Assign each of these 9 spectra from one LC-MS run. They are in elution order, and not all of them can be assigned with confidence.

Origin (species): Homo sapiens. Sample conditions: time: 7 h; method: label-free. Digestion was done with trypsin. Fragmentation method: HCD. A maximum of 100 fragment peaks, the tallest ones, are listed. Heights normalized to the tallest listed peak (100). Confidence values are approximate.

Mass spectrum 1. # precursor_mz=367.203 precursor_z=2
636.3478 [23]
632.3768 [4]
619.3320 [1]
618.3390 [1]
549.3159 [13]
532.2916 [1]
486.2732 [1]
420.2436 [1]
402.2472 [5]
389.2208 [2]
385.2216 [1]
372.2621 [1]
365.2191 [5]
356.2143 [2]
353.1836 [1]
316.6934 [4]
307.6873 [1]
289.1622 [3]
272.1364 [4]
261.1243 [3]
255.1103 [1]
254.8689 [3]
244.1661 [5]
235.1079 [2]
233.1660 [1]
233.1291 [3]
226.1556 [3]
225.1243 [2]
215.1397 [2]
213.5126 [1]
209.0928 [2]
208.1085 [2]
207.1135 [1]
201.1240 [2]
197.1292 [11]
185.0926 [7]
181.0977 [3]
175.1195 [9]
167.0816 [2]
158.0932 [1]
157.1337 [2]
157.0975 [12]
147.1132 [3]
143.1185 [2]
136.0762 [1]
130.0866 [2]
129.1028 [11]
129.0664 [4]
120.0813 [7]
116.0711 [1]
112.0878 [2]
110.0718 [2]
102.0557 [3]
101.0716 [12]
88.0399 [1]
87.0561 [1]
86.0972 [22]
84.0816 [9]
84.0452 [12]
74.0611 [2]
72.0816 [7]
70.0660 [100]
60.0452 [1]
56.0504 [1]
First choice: PSFGLGR
Estimated probability: 95%
Labelled peaks:
mz,ion
60.05,imm S
70.07,imm P
86.10,imm L/I
112.09,imm R-NH3
120.08,imm F
157.10,a2
158.09,y1-NH3
167.08,b2-H2O
175.12,y1
185.09,b2
207.11,int. SF-CO
235.11,int. SF
385.22,y4-NH3
402.25,y4
532.29,y5-NH3
549.32,y5
618.34,y6-H2O
636.35,y6

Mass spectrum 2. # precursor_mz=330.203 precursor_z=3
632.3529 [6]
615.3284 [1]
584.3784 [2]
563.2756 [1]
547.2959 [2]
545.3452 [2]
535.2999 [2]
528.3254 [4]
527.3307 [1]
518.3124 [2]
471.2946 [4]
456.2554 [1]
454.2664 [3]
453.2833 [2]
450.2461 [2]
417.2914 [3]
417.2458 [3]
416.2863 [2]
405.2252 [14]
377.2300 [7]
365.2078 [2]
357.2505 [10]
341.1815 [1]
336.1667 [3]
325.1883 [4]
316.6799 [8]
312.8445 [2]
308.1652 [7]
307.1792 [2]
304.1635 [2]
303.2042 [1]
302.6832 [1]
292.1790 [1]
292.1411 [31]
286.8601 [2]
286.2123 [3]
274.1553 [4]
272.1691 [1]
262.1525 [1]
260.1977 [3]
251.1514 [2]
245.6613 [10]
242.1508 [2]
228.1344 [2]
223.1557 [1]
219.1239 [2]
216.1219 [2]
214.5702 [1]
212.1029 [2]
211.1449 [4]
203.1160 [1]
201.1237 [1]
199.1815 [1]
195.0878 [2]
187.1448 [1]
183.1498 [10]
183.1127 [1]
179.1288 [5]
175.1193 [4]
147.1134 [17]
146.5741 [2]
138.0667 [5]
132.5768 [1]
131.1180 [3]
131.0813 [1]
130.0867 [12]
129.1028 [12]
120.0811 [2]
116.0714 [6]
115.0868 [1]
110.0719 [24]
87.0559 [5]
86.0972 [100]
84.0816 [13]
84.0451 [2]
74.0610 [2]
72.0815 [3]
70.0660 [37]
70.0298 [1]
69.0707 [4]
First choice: PGHIINPIK
Estimated probability: 99%
Labelled peaks:
mz,ion
70.07,imm P
74.06,y1++
84.08,imm K-NH3
86.10,imm L/I
87.06,imm N
110.07,imm H
129.10,y1-H2O
130.09,y1-NH3
146.57,b3++
147.11,y1
179.13,y3++
183.15,int. PI-CO
195.09,int. GH
203.12,b4++
211.14,int. PI
212.10,int. NP
223.16,int. HI-CO
228.13,int. IN
251.15,int. HI
260.20,y2
292.14,b3
308.17,b6-NH3++
316.68,b6++
325.19,int. INP
357.25,y3
365.21,b7++
377.23,a4
405.23,b4
453.28,y4-H2O
454.27,y4-NH3
471.29,y4
518.31,b5
584.38,y5
615.33,b6-NH3
632.35,b6

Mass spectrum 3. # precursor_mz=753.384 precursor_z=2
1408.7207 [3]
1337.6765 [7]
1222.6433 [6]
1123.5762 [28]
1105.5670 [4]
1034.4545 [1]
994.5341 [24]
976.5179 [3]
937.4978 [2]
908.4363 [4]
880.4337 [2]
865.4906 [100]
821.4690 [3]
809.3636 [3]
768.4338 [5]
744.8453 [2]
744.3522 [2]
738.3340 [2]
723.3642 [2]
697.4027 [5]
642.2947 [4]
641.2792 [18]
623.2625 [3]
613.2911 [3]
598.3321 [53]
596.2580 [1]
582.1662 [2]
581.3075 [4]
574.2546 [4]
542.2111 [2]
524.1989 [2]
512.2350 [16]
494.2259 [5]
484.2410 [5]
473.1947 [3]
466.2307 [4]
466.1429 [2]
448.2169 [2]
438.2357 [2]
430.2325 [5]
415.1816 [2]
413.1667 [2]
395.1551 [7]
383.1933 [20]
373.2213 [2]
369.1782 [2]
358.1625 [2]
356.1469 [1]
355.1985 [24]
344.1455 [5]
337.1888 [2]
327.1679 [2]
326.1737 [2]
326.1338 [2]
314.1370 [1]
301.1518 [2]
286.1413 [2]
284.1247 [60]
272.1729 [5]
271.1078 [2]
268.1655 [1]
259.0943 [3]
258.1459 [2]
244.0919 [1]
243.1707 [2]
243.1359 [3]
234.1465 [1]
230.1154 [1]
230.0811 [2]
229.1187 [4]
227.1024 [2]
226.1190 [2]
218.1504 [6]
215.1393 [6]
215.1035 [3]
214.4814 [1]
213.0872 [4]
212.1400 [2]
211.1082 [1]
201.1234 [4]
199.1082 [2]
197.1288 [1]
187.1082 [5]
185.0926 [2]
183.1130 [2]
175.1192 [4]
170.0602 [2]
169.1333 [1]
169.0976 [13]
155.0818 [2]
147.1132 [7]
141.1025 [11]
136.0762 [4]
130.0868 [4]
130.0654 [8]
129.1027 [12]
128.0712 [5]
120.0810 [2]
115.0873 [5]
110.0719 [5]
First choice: PADVEEPAVPQTPR
Estimated probability: 99%
Labelled peaks:
mz,ion
141.10,a2
169.10,b2
169.13,int. VP-CO
175.12,y1
187.11,int. DV-CO
197.13,int. VP
199.11,int. TP
201.12,int. VE-CO
211.11,int. VE-H2O
215.10,int. DV
226.12,int. PQ
227.10,int. EP
229.12,int. VE
230.12,int. QT
259.09,int. EE
268.17,int. PAV
272.17,y2
284.12,b3
286.14,int. ADV
326.13,int. DVE-H2O
327.17,int. PQT
344.15,int. DVE
355.20,a4
356.15,int. EEP
358.16,int. VEE
373.22,y3
383.19,b4
415.18,int. ADVE
484.24,a5
494.23,b5-H2O
512.24,b5
581.31,y5-NH3
598.33,y5
623.26,b6-H2O
641.28,b6
697.40,y6
738.33,b7
768.43,y7
809.36,b8
865.49,y8
908.44,b9
976.52,y9-H2O
994.53,y9
1105.57,y10-H2O
1123.58,y10
1222.64,y11
1337.68,y12
1408.72,y13

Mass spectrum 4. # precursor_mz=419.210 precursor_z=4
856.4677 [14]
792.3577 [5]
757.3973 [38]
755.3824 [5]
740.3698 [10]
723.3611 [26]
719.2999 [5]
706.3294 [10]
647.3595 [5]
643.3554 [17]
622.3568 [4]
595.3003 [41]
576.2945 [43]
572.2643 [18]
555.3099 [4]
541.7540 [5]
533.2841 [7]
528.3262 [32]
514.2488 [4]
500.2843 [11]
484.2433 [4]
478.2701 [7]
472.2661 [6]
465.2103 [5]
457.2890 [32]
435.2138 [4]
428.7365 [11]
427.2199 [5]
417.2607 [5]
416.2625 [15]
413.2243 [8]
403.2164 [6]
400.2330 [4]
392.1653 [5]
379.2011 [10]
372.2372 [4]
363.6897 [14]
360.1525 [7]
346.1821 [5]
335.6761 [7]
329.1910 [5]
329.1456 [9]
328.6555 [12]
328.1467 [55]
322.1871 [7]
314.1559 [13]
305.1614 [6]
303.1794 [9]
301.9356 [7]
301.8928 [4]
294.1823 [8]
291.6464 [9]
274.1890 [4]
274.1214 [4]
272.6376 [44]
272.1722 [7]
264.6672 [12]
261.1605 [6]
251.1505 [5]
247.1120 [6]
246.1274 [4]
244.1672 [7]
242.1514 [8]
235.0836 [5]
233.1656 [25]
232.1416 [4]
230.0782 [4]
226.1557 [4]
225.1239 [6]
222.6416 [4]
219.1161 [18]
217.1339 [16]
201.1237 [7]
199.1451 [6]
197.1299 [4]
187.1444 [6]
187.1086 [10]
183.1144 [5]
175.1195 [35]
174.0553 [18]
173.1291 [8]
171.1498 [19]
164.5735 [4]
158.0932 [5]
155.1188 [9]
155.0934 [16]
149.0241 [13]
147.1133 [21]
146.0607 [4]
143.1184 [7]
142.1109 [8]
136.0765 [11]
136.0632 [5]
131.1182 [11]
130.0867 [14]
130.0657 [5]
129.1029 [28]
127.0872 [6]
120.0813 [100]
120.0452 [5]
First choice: HW[Trp->Kynurenin]PFM[Oxidation]VVNDAGRPK
Estimated probability: 90%
Labelled peaks:
mz,ion
120.08,imm F
129.10,y1-H2O
130.09,y1-NH3
147.11,y1
164.57,b2++
226.16,y2-H2O
244.17,y2
264.67,y5++
329.15,int. VND
346.18,int. M[Oxidation]VV
360.15,b5++
379.20,y7++
392.17,int. PFM[Oxidation]
428.74,y8++
457.29,y4
478.27,y9++
528.33,y5
572.26,b4
643.36,y6
719.30,b5
740.37,y7-NH3
757.40,y7
856.47,y8

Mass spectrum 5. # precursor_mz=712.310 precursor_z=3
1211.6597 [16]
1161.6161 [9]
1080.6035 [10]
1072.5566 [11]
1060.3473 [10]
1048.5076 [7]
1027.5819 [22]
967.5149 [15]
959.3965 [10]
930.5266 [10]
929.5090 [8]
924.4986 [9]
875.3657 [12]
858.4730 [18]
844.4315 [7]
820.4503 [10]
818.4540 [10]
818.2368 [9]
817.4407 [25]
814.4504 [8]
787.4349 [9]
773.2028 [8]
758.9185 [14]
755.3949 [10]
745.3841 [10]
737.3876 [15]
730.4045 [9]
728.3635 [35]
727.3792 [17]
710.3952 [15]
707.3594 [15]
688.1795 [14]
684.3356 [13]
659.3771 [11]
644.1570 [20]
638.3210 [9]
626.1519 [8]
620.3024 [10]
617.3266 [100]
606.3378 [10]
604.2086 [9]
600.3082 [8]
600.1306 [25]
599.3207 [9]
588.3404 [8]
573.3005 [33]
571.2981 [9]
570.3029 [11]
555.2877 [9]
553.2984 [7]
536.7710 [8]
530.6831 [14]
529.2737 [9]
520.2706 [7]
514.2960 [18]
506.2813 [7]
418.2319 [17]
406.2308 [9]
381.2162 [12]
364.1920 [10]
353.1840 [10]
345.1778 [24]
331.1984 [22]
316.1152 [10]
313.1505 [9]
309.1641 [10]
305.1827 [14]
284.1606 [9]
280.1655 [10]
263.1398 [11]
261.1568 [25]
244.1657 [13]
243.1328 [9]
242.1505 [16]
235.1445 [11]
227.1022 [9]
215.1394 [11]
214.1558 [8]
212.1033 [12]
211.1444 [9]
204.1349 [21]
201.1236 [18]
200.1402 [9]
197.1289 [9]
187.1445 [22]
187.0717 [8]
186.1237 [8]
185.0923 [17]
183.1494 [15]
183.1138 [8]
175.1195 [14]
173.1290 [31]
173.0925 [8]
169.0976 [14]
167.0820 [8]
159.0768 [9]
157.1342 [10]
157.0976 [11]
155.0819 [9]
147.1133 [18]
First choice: VTTM[Oxidation]DAELEFAIQPNTTGK + an iron(III) ion in place of three protons (+52.911 Da) (site open)
Estimated probability: 90%
Labelled peaks:
mz,ion
147.11,y1
173.13,a2
183.11,b2-H2O
186.12,y2-H2O
201.12,b2
204.13,y2
284.16,b3-H2O
305.18,y3
309.16,y6++
313.15,int. PNT
364.19,y7-H2O++
406.23,y4
520.27,y5
599.32,y6-H2O
617.33,y6
688.18,b6
727.38,y7-H2O
728.36,y7-NH3
745.38,y7
858.47,y8
929.51,y9
959.40,y17-NH3++

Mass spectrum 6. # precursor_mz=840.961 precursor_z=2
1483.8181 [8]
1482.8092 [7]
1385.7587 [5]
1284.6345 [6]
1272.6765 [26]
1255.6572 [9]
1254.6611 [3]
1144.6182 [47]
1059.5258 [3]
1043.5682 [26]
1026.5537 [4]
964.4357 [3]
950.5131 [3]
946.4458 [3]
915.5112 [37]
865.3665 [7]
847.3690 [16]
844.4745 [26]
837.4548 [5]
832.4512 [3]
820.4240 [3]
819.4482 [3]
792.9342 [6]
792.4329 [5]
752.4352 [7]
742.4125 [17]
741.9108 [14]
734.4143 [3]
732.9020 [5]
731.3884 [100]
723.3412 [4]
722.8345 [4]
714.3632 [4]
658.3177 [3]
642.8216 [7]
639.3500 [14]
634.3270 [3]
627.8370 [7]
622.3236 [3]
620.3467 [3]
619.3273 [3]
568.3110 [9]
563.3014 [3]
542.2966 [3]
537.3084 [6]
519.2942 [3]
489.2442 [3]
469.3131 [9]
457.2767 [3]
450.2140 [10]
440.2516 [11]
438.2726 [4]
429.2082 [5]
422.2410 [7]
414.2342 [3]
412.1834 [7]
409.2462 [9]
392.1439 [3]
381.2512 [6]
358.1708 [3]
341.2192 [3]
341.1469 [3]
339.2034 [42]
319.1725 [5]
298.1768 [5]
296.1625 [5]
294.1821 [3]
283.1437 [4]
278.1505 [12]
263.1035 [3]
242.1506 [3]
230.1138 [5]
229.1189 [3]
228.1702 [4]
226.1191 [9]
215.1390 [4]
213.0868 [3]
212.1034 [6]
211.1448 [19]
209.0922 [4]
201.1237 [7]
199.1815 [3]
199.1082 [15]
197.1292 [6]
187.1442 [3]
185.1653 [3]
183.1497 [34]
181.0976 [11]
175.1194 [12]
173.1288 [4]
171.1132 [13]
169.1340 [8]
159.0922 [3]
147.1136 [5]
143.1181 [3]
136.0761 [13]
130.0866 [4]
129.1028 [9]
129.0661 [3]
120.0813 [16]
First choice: PTPIQTQAIPAIMSGR
Estimated probability: 99%
Labelled peaks:
mz,ion
171.11,a2
175.12,y1
181.10,b2-H2O
183.15,int. PI-CO
199.11,b2
211.14,int. PI
212.10,int. QT-H2O
230.11,int. QT
242.15,int. IQ
278.15,b3-H2O
296.16,b3
319.17,y3
339.20,int. PIQ
358.17,int. QTQ
381.25,a4
409.25,b4
414.23,int. TQAI
429.21,int. QTQA
440.25,int. TPIQ
450.21,y4
519.29,b5-H2O
537.31,b5
563.30,y5
568.31,int. PIQTQ
620.35,b6-H2O
627.84,y12-H2O++
639.35,int. PIQTQA
714.36,y7-NH3
731.39,y7
732.90,y14-H2O++
741.91,y14++
742.41,y14++ iso1
792.43,y15++
792.93,y15++ iso1
820.42,b8-NH3
832.45,precursor-NH3++
837.45,b8
844.47,y8
915.51,y9
1043.57,y10
1144.62,y11
1254.66,y12-H2O
1255.66,y12-NH3
1272.68,y12
1385.76,y13
1482.81,y14
1483.82,y14 iso1

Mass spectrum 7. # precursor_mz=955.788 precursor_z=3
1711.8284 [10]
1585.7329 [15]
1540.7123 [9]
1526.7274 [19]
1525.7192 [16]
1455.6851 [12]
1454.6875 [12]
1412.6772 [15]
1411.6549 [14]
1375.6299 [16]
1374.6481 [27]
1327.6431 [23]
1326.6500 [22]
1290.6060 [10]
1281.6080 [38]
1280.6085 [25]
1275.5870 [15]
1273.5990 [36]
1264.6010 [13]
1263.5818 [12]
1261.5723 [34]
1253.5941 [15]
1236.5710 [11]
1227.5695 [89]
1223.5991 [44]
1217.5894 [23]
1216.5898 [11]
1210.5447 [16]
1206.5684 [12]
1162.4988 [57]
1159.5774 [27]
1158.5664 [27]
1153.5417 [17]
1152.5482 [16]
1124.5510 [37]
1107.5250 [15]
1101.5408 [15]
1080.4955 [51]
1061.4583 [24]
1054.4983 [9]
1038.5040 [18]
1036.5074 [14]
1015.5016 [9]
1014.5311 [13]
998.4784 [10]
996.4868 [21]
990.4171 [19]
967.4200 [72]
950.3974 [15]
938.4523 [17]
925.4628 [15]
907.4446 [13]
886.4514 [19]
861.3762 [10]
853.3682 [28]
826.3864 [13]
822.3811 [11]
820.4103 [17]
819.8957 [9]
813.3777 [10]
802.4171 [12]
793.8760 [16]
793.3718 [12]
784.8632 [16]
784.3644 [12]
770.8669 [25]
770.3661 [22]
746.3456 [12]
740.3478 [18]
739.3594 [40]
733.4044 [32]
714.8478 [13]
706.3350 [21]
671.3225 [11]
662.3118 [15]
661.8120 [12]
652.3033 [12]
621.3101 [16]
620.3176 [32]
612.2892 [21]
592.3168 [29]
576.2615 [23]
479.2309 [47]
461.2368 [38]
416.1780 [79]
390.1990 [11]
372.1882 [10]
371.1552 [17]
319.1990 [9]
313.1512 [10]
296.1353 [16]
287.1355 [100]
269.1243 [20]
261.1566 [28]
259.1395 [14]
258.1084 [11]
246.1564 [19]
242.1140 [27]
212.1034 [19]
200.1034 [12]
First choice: [Carbamidomethyl]-TQEPTQQHFSVAQVFLNNYDAENK
Estimated probability: 75%
Labelled peaks:
mz,ion
259.14,a2
261.16,y2
269.12,b2-H2O
287.14,b2
372.19,y3-H2O
390.20,y3
416.18,b3
461.24,y4
576.26,y5
661.81,b11-H2O++
662.31,b11-NH3++
706.34,b12++
770.37,b13++
770.87,b13++ iso1
819.90,b14++
853.37,y7
950.40,y8-NH3
967.42,y8
990.42,b8-NH3
998.48,y17++
1080.50,y9
1210.54,y10-NH3
1216.59,y21-H2O++
1227.57,y10
1281.61,y22-NH3++
1326.65,y11
1327.64,y11 iso1
1411.65,b12
1454.69,y12
1455.69,y12 iso1
1525.72,y13
1526.73,y13 iso1
1711.83,y15

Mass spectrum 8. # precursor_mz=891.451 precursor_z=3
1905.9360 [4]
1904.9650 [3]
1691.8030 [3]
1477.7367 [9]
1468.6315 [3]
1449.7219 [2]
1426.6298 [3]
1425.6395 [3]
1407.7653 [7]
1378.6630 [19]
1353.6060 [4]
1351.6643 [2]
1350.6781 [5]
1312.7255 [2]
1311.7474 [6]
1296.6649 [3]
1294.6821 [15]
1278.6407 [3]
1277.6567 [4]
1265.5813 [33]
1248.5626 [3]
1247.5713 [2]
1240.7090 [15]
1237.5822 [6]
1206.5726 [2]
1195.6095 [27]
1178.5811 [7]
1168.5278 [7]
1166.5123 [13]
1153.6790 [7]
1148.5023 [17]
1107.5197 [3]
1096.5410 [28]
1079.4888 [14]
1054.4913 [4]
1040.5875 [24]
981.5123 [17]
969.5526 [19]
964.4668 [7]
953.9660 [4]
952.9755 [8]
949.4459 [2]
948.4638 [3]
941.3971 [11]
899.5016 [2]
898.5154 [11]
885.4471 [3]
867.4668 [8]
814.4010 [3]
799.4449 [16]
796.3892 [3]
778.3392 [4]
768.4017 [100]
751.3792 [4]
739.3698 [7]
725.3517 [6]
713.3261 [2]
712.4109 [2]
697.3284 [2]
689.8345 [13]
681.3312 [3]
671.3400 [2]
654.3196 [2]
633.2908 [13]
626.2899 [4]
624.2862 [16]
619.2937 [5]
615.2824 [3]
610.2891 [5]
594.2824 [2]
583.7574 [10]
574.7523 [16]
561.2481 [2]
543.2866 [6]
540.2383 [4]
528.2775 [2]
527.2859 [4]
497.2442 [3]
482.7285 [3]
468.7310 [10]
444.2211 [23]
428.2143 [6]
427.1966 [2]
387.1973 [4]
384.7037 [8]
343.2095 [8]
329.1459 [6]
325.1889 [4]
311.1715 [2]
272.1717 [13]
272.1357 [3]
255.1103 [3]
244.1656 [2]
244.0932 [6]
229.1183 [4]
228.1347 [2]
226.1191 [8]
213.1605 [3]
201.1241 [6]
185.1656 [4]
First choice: DRPQEAD[Dehydrated]GIDSVIVVDNVPQVGPDR
Estimated probability: 85%
Labelled peaks:
mz,ion
185.17,int. VI-CO
201.12,int. ID-CO
213.16,int. VI
226.12,int. PQ
228.13,int. QV
229.12,int. ID
255.11,b2-NH3
272.14,b2
311.17,int. NVP
325.19,int. VPQ
329.15,int. QEA
384.70,y7++
387.20,y3
427.20,y4-NH3
428.21,int. VVDN
444.22,y4
482.73,b9++
497.24,b4
540.24,b10++
543.29,y5
574.75,b11-H2O++
583.76,b11++
624.29,b12-H2O++
626.29,b5
633.29,b12++
654.32,y6-NH3
671.34,y6
681.33,b13-NH3++
689.83,b13++
697.33,b6
739.37,b14++
751.38,y7-NH3
768.40,y7
867.47,y8
885.45,precursor-H2O+++
952.98,b18++
981.51,y9
1079.49,b10
1096.54,y10
1148.50,b11-H2O
1166.51,b11
1178.58,y11-NH3
1195.61,y11
1237.58,a12
1247.57,b12-H2O
1248.56,b12-NH3
1265.58,b12
1277.66,y12-NH3
1294.68,y12
1378.66,b13
1407.77,y13
1477.74,b14
1904.97,b18

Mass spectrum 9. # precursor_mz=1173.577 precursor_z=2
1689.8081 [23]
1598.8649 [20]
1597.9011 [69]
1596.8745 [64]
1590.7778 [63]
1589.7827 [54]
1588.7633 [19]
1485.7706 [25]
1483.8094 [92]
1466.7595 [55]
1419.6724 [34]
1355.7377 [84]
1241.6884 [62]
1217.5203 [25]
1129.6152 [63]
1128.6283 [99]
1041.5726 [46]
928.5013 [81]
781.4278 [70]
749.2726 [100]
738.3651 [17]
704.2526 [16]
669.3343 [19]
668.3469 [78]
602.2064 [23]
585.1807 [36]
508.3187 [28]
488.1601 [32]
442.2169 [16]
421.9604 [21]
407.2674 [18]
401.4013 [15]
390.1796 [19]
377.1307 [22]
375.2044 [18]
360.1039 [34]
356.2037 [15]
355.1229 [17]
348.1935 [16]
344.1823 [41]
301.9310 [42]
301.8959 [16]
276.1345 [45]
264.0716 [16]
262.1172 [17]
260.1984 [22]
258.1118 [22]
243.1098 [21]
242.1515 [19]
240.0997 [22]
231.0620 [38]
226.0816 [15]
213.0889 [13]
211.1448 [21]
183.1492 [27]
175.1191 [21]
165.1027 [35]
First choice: DDEQNFIQNLSLFLC[Carbamidomethyl]TFLK isolated at M+1
Estimated probability: 99%
Labelled peaks:
mz,ion
231.06,b2
242.15,int. IQ
243.11,int. QN
260.20,y2
262.12,int. NF
348.19,int. SLF
360.10,b3
375.20,int. NFI
390.18,int. QNF
407.27,y3
488.16,b4
508.32,y4
585.18,b5-NH3
602.21,b5
668.35,y5
749.27,b6
781.43,y6
928.50,y7
1041.57,y8
1128.63,y9
1217.52,b10
1241.69,y10
1355.74,y11
1466.76,y12-NH3
1483.81,y12
1596.87,y13